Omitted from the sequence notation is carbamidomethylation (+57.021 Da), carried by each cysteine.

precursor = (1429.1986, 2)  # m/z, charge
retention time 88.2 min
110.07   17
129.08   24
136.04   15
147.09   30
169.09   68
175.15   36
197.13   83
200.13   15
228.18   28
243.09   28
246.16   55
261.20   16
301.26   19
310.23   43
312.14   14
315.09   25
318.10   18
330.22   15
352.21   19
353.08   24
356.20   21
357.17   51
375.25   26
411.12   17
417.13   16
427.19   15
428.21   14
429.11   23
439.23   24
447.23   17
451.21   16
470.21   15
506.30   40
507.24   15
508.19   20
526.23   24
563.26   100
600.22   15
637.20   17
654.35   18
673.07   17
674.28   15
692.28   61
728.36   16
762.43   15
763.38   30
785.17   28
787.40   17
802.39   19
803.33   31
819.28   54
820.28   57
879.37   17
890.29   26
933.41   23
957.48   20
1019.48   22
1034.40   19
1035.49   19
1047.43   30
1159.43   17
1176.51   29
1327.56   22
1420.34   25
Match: [Delta:H(2)C(2)]-AVIESENSAERDQLLENLQEGMEVK - 80%; something unlisted - 20%
Matched peaks: y1-18 (129.08), y1 (147.09), a2 (169.09), b2 (197.13), y2-18 (228.18), y2 (246.16), b3 (310.23), y3-18 (357.17), y3 (375.25), b4 (439.23), y4 (506.30), y4 isotope (507.24), b5-18 (508.19), b5 (526.23), y5 (563.26), b6-18 (637.20), y6 (692.28), b13^2+ (728.36), y7-18 (802.39), y7-17 (803.33), y7 (820.28), y8 (933.41), b18^2+ (1019.48), y9 (1047.43), y10-17 (1159.43), y10 (1176.51), b12 (1327.56), parent-18^2+ (1420.34)

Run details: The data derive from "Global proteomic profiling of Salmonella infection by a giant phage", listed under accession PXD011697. The sample was sourced from Salmonella phage SPN3US. Conditions of this sample: material: cells; medium: M9CA medium with glucose. The digesting enzyme was trypsin. The measurements were made on Orbitrap Fusion Lumos. Fragments were measured at unit resolution, so match them within 0.5 m/z.